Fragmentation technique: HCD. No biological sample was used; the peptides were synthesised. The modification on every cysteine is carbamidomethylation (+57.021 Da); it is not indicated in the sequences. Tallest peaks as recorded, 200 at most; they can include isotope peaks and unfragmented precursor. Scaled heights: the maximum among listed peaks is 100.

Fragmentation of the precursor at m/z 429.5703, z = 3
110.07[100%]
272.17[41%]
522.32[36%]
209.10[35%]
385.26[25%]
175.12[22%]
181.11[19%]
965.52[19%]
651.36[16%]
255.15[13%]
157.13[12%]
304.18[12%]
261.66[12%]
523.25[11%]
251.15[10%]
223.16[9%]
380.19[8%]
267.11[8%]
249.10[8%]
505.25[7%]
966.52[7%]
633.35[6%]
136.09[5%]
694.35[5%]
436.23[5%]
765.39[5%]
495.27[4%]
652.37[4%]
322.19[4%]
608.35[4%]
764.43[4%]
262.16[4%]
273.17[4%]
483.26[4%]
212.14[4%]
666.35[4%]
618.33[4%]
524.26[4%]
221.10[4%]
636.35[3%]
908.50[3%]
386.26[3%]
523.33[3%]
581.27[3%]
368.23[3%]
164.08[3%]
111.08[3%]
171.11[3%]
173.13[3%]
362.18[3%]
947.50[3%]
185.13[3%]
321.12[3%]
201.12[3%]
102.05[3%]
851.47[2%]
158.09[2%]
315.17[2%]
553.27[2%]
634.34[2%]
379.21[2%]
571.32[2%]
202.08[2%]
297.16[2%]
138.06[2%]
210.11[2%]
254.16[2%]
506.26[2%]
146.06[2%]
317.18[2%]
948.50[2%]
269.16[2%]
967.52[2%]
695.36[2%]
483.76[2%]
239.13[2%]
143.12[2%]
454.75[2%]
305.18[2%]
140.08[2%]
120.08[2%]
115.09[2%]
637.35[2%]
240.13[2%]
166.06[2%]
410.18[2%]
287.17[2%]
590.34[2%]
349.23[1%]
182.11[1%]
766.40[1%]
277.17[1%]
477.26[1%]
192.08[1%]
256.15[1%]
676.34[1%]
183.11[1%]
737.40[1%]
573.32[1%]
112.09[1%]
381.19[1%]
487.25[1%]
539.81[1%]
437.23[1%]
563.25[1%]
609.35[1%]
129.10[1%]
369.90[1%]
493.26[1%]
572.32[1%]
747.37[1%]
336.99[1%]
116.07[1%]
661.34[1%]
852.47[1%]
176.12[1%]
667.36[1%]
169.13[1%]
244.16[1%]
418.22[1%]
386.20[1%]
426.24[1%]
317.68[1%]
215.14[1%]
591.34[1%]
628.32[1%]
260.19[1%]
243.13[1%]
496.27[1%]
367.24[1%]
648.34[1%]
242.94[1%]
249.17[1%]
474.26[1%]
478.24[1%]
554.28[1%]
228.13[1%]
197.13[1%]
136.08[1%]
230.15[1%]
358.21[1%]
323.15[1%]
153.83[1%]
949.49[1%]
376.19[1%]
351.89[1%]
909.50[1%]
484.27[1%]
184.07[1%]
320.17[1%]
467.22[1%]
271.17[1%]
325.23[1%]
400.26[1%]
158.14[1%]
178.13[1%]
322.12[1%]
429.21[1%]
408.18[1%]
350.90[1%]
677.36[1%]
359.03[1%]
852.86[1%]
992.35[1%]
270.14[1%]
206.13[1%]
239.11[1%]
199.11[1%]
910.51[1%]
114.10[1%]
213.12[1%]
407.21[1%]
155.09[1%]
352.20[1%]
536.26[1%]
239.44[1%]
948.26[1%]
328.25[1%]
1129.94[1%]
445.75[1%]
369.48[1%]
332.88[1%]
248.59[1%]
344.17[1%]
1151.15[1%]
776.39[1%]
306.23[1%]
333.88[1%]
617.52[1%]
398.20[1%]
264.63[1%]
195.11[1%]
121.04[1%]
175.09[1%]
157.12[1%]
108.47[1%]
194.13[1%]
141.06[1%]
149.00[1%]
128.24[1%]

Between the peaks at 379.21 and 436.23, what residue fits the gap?
A difference of 57.02 is observed; it matches glycine (G), residue mass 57.02.

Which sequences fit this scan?
* HALGGSLEHLPR (99%)

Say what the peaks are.
- 175.12: y1
- 272.17: y2
- 385.26: y3
- 522.32: y4
- 261.66: y4²⁺
- 651.36: y5
- 764.43: y6
- 851.47: y7
- 426.24: y7²⁺
- 908.50: y8
- 454.75: y8²⁺
- 965.52: y9
- 483.26: y9²⁺
- 539.81: y10²⁺
- 209.10: b2
- 322.19: b3
- 379.21: b4
- 436.23: b5
- 636.35: b7
- 765.39: b8
- 158.09: y1-NH3
- 254.16: y2-H2O
- 255.15: y2-NH3
- 368.23: y3-NH3
- 633.35: y5-H2O
- 317.18: y5-H2O²⁺
- 445.75: y8-H2O²⁺
- 947.50: y9-H2O
- 474.26: y9-H2O²⁺
- 304.18: b3-H2O
- 418.22: b5-H2O
- 505.25: b6-H2O
- 618.33: b7-H2O
- 747.37: b8-H2O
- 181.11: a2
- 608.35: a7
- 737.40: a8
- 143.12: internal LG-CO
- 157.13: internal AL-CO
- 171.11: internal LG
- 173.13: internal SL-CO
- 183.11: internal SL-H2O
- 184.07: internal GGS-H2O
- 185.13: internal AL
- 201.12: internal SL
- 202.08: internal GGS
- 215.14: internal LE-CO
- 223.16: internal HL-CO
- 228.13: internal LGG
- 243.13: internal LE
- 249.10: internal EH-H2O
- 251.15: internal HL
- 267.11: internal EH
- 315.17: internal LGGS
- 362.18: internal LEH-H2O
- 380.19: internal LEH
- 467.22: internal SLEH
- 102.05: immonium E
- 110.07: immonium H
- 112.09: immonium R-NH3
- 111.08: immonium H+i
- 158.14: internal AL-CO+i
- 176.12: y1+i
- 182.11: a2+i
- 210.11: b2+i
- 256.15: y2-NH3+i
- 262.16: y4²⁺+i
- 273.17: y2+i
- 305.18: b3-H2O+i
- 317.68: y5-H2O²⁺+i
- 381.19: internal LEH+i
- 386.26: y3+i
- 437.23: b5+i
- 483.76: y9²⁺+i
- 609.35: a7+i
- 652.37: y5+i
- 766.40: b8+i
- 909.50: y8+i
- 910.51: y8+2i
- 948.50: y9-H2O+i
- 966.52: y9+i
- 967.52: y9+2i

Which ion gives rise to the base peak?
Identity of m/z 110.07: immonium H - the immonium ion of histidine.

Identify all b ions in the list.
b2, b3, b4, b5, b7 and b8.